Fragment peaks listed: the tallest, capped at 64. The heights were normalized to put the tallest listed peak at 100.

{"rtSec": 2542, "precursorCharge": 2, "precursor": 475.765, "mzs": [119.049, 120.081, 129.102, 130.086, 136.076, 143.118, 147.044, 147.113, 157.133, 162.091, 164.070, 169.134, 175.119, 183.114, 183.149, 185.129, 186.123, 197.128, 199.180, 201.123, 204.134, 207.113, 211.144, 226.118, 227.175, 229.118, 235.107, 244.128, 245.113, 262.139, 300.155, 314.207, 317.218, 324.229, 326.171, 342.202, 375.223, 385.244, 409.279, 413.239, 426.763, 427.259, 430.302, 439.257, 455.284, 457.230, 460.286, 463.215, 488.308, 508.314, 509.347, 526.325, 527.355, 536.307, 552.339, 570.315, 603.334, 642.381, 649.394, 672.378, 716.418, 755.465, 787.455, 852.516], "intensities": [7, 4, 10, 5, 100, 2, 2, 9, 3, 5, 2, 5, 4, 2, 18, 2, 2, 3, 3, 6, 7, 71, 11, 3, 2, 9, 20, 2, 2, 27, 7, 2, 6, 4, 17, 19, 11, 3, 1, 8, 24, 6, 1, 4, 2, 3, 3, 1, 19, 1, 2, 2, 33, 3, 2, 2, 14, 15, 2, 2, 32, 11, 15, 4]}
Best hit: YALDLIDK (confidence 0.99)
Formula: C44H71N9O14 | Monoisotopic mass: 949.5120 Da | Matched intensity: 64% | Observed mass: 949.515 Da
Labelled peaks: 129.10: y(1)-H2O, 130.09: y(1)-NH3, 136.08: imm. Y, 147.11: y(1), 157.13: int. AL-CO, 185.13: int. AL, 199.18: int. LI-CO, 201.12: int. LD-CO, 207.11: a(2), 227.18: int. LI, 229.12: int. LD, 235.11: b(2), 244.13: y(2)-H2O, 245.11: y(2)-NH3, 262.14: y(2), 300.16: int. ALD, 342.20: int. LDL, 375.22: y(3), 413.24: int. ALDL, 455.28: int. LDLI, 457.23: int. DLID, 463.22: b(4), 488.31: y(4), 603.33: y(5), 716.42: y(6), 787.46: y(7)

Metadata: The sample analysed here came from Homo sapiens. Fragmented by HCD.